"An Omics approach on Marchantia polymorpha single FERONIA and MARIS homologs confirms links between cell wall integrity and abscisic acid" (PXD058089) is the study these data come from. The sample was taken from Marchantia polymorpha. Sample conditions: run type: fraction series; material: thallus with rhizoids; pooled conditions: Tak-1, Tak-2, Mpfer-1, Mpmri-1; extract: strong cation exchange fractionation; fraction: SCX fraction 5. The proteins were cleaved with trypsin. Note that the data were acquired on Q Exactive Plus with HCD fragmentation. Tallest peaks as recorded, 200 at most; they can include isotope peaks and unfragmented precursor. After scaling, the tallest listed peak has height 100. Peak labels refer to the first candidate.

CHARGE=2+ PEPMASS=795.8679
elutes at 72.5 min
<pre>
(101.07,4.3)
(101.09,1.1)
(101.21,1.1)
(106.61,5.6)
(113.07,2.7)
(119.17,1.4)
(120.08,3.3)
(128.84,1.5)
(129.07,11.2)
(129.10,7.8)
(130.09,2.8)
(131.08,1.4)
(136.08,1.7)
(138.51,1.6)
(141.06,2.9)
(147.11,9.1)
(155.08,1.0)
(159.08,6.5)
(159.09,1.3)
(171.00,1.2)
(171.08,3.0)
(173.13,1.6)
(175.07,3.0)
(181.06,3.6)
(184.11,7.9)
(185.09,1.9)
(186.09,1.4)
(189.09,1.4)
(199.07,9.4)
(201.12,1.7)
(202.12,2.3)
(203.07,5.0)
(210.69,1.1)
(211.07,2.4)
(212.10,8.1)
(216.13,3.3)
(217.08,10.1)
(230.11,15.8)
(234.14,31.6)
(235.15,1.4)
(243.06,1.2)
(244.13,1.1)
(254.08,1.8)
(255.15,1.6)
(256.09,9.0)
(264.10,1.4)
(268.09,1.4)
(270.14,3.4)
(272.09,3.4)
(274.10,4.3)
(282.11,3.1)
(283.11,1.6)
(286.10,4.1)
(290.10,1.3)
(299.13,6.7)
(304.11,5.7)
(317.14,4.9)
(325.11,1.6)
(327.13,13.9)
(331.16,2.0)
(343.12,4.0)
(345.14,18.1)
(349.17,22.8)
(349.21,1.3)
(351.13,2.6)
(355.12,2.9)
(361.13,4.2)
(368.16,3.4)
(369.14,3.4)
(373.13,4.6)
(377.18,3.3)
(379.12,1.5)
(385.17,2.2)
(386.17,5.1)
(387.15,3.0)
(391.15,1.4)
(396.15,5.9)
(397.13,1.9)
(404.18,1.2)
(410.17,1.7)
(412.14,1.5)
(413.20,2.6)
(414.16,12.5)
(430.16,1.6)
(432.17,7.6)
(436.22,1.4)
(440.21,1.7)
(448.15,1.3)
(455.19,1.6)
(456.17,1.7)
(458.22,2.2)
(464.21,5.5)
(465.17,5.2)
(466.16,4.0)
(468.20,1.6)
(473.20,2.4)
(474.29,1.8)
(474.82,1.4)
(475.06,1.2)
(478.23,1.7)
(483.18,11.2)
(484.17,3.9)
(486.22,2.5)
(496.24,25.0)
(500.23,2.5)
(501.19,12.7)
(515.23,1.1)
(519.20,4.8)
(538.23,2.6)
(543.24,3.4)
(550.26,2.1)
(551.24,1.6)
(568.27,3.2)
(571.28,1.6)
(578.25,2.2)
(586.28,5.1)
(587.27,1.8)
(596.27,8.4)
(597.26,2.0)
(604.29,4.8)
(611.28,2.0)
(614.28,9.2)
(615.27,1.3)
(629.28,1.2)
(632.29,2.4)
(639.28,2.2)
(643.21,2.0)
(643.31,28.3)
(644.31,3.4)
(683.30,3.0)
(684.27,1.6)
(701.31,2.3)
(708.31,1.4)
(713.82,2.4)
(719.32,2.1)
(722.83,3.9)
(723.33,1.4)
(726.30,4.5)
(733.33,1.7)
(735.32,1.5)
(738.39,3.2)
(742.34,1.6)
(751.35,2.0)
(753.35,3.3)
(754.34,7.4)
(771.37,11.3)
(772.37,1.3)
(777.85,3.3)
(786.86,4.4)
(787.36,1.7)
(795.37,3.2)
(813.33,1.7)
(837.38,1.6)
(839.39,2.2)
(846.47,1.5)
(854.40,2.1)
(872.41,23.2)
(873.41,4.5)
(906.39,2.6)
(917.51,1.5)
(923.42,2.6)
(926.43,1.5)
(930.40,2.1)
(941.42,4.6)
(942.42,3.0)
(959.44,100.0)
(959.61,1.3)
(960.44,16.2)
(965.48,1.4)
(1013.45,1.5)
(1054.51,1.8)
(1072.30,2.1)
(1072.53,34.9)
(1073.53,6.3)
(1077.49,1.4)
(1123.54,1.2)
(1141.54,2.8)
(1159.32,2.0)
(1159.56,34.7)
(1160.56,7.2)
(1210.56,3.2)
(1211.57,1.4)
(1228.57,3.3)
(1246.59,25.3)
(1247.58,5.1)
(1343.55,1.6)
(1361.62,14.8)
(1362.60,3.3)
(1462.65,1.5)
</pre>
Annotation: 147.11 = y1, 234.14 = y2, 349.17 = y3, 496.24 = y4, 643.31 = y5, 771.37 = y6, 872.41 = y7, 959.44 = y8, 1072.53 = y9, 1159.56 = y10, 1246.59 = y11, 1361.62 = y12, 129.07 = b2, 230.11 = b3, 345.14 = b4, 432.17 = b5, 519.20 = b6, 632.29 = b7, 719.32 = b8, 129.10 = y1-H2O, 130.09 = y1-NH3, 216.13 = y2-H2O, 331.16 = y3-H2O, 478.23 = y4-H2O, 753.35 = y6-H2O, 754.34 = y6-NH3, 854.40 = y7-H2O, 941.42 = y8-H2O, 942.42 = y8-NH3, 1054.51 = y9-H2O, 571.28 = y10-H2O(2+), 722.83 = y13-H2O(2+), 751.35 = y14-H2O(2+), 212.10 = b3-H2O, 327.13 = b4-H2O, 414.16 = b5-H2O, 501.19 = b6-H2O, 614.28 = b7-H2O, 701.31 = b8-H2O, 930.40 = b10-H2O, 1077.49 = b11-H2O, 101.07 = a2, 202.12 = a3, 317.14 = a4, 404.18 = a5, 604.29 = a7, 786.86 = precursor-H2O(2+), 131.08 = int. GT-CO, 141.06 = int. GT-H2O, 159.08 = int. GT, 171.08 = int. ST-H2O, 173.13 = int. SI-CO, 175.07 = int. SS, 189.09 = int. ST, 199.07 = int. TD-H2O, 201.12 = int. SI, 203.07 = int. DS, 217.08 = int. TD, 256.09 = int. GTD-H2O, 272.09 = int. DSS-H2O, 274.10 = int. GTD, 286.10 = int. TDS-H2O, 290.10 = int. DSS, 304.11 = int. TDS, 361.13 = int. GTDS, 377.18 = int. TQF, 391.15 = int. TDSS, 410.17 = int. FFD, 464.21 = int. STQF, 538.23 = int. QFFD, 120.08 = Imm-F, 235.15 = y2+i, 644.31 = y5+i, 723.33 = y13-H2O(2+)+i, 772.37 = y6+i, 787.36 = precursor-H2O(2+)+i, 960.44 = y8+i, 1073.53 = y9+i, 1160.56 = y10+i
Possible peptides:
1. AGTDSSISTQFFDSK, probability 99%
Modified residues: none | Error: +0.2 ppm | Intensity explained: 71% | Bonds covered: 13 of 14 | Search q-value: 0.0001 | From protein: PLAT domain-containing protein (AXG93_163s1410, A0A176VC70) | Taxon: Marchantia polymorpha | Neutral mass: 1589.721 Da | Stretches of unproven order: A1-G2